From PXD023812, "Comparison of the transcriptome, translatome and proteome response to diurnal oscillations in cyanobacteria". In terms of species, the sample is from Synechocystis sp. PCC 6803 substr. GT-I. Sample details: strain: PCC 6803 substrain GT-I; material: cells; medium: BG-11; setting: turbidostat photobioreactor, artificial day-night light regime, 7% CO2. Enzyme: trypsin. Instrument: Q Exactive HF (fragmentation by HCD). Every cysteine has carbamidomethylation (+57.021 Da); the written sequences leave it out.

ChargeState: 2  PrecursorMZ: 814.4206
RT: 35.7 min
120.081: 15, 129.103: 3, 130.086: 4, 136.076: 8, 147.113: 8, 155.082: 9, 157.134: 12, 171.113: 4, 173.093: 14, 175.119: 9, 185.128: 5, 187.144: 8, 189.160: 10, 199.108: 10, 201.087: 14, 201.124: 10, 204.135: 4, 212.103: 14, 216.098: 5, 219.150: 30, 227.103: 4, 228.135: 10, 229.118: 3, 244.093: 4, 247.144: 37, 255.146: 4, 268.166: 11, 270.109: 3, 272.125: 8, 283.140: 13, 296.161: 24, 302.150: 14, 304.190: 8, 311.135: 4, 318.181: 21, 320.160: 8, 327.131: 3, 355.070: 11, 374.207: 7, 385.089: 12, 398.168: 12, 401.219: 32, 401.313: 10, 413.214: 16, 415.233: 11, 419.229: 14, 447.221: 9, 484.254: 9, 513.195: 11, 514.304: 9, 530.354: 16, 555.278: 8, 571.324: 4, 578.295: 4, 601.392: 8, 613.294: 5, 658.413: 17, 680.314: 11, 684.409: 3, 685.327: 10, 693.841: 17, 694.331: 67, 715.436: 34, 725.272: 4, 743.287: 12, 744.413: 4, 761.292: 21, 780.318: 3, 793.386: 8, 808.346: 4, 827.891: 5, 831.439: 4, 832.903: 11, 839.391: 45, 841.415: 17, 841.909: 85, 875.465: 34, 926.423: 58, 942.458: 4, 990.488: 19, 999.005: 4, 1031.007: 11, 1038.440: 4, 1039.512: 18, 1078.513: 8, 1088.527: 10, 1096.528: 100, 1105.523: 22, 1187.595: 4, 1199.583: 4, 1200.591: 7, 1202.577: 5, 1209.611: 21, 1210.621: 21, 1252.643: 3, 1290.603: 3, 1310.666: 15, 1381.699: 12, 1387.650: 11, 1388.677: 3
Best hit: VFATIGLSPEEAHEK, 0.99
Molecular formula: C73H114N18O24 | Error: +0.8 ppm | Bonds covered: 11 of 14 | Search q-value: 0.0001 | Protein match: Aspartate--tRNA(Asp/Asn) ligase (aspS, P73851) | Location: 505-519 | Protein's organism: Synechocystis sp. | Order taken from the database: V1-F2, P9-E10, H13-E14
Annotated peaks: 147.113 = y1, 413.214 = y3, 484.254 = y4, 613.294 = y5, 839.391 = y7, 926.423 = y8, 1039.512 = y9, 1096.528 = y10, 1209.611 = y11, 1310.666 = y12, 1381.699 = y13, 247.144 = b2, 318.181 = b3, 419.229 = b4, 129.103 = y1-18, 130.086 = y1-17, 1078.513 = y10-18, 401.219 = b4-18, 514.304 = b5-18, 571.324 = b6-18, 684.409 = b7-18, 219.150 = a2, 302.150 = int. FAT-18, 320.160 = int. FAT, 120.081 = F immonium, 1210.621 = y11 13C